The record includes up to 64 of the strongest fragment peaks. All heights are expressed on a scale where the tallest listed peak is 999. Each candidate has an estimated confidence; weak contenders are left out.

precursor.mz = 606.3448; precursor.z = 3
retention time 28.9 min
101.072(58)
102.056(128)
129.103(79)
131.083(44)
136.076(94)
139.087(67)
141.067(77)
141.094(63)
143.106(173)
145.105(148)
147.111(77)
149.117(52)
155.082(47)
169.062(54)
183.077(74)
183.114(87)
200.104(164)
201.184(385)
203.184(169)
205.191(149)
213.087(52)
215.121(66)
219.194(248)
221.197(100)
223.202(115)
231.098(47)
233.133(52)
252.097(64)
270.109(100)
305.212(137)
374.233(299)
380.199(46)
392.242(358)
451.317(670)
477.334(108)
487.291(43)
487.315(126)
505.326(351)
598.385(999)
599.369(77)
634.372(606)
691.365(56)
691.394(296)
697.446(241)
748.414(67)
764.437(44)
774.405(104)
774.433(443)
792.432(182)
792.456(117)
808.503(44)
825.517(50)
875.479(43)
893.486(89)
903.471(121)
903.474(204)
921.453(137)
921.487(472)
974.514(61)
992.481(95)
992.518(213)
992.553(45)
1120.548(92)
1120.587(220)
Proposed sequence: [+304.2054]-SLEGTEAQVFK[+304.2054] [near certain, 99%]
Modifications: an iTRAQ 8-plex tag on the N-terminus and an iTRAQ 8-plex tag on K11 | Chemical formula: C67[13C]14H133N19[15N]2O25 | Theoretical neutral mass: 1816.0192 Da | Precursor error: -3.6 ppm | Bond coverage: 10 of 10 | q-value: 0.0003 | Protein: FLII actin remodeling protein (FLII, A0ABI8AFV7) | Position in protein: 797-807 | Protein's organism: Felis catus | Precursor neutral mass: 1816.013 Da
Ion assignments:
101.072(58) immonium Q
102.056(128) immonium E
129.103(79) ?
131.083(44) ?
136.076(94) ?
139.087(67) ?
141.067(77) ?
141.094(63) ?
143.106(173) ?
145.105(148) ?
147.111(77) ?
149.117(52) ?
155.082(47) ?
169.062(54) ?
183.077(74) ?
183.114(87) ?
200.104(164) AQ internal
201.184(385) ?
203.184(169) ?
205.191(149) ?
213.087(52) TE-H2O internal
215.121(66) ?
219.194(248) ?
221.197(100) ?
223.202(115) ?
231.098(47) TE internal
233.133(52) ?
252.097(64) ?
270.109(100) ?
305.212(137) tag ion
374.233(299) ?
380.199(46) ?
392.242(358) b1
451.317(670) y1
477.334(108) a2
487.291(43) ?
487.315(126) b2-H2O
505.326(351) b2
598.385(999) y2
599.369(77) ?
634.372(606) b3
691.365(56) ?
691.394(296) b4
697.446(241) y3
748.414(67) ?
764.437(44) ?
774.405(104) ?
774.433(443) b5-H2O
792.432(182) b5
792.456(117) ?
808.503(44) y4-NH3
825.517(50) y4
875.479(43) ?
893.486(89) a6
903.471(121) b6-H2O
903.474(204) ?
921.453(137) ?
921.487(472) b6
974.514(61) b7-H2O
992.481(95) ?
992.518(213) b7
992.553(45) ?
1120.548(92) ?
1120.587(220) b8

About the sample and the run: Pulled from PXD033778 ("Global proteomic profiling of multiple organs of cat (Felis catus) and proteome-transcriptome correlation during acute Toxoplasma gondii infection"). The sample was sourced from Felis catus. Sample conditions: time: 7 days post-infection. Protease for the digest: trypsin. Instrument: TripleTOF 5600.